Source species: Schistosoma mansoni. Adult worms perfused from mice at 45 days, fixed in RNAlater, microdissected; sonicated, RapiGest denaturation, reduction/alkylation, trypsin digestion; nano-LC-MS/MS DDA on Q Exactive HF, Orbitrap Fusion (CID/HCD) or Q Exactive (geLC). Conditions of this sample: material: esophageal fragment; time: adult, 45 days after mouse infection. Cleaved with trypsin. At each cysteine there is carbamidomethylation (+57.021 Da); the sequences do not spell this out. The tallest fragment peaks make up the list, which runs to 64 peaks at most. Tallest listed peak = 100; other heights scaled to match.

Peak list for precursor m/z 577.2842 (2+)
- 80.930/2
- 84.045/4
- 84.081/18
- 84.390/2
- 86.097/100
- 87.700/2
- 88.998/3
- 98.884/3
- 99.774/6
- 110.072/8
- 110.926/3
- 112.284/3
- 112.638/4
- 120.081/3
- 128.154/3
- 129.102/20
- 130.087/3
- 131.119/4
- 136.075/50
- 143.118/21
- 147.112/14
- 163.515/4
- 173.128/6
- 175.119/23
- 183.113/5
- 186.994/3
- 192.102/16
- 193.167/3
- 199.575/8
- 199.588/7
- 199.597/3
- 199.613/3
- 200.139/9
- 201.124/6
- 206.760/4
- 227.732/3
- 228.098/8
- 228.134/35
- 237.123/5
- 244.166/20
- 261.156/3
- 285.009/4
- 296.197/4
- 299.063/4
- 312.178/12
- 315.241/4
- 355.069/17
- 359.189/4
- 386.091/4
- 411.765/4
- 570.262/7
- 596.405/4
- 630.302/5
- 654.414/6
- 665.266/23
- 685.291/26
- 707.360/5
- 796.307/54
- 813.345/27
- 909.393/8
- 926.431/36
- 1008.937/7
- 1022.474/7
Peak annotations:
175.119: y1 +R
312.178: y2 +H
570.262: y4 +EE
685.291: y5 +D
813.345: y6 +Q
926.431: y7 +L
228.134: b2 +IN
909.393: y7-NH3
1022.474: y8-H2O
200.139: a2
84.045: imm E-H2O
86.097: imm L/I
110.072: imm H
Likeliest peptide: INLQDEEHR
Confidence in the match: secure, 99%
Modified residues: none; Chemical formula: C47H76N16O18; Calculated mass: 1152.5523 Da; Precursor mass error: +1.3 ppm; Intensity explained: 42%; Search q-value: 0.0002; Source protein: Putative vacuolar protein sorting 26, vps26 (A0A3Q0KV94); Residues: 15-23; Protein's organism: Schistosoma mansoni; Observed mass: 1152.554 Da